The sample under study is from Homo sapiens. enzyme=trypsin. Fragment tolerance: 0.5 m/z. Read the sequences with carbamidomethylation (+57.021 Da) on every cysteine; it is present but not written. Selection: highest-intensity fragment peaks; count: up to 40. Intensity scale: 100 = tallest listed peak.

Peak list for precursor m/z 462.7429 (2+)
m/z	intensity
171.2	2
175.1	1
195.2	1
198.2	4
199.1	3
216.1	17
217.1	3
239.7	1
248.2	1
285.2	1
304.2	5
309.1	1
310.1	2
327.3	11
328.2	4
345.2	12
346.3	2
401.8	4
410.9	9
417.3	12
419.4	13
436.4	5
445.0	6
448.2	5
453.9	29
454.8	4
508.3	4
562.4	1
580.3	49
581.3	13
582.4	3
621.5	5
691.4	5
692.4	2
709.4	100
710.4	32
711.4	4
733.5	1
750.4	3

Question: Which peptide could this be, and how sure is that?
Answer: SKEYIER 0.95

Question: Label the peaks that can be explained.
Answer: y1 = 175.1; b2-H2O = 198.2; b2 = 216.1; y2 = 304.2; b3-H2O = 327.3; b3 = 345.2; y3 = 417.3; y6++ = 419.4; prec-H2O++ = 453.9; b4 = 508.3; y4 = 580.3; y4 isotope = 581.3; b5 = 621.5; y5-H2O = 691.4; y5 = 709.4; y5 isotope = 710.4; b6 = 750.4

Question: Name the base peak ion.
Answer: The peak at m/z 709.4 is assigned to y5, which represents the last 5 residues (EYIER), charge 1+.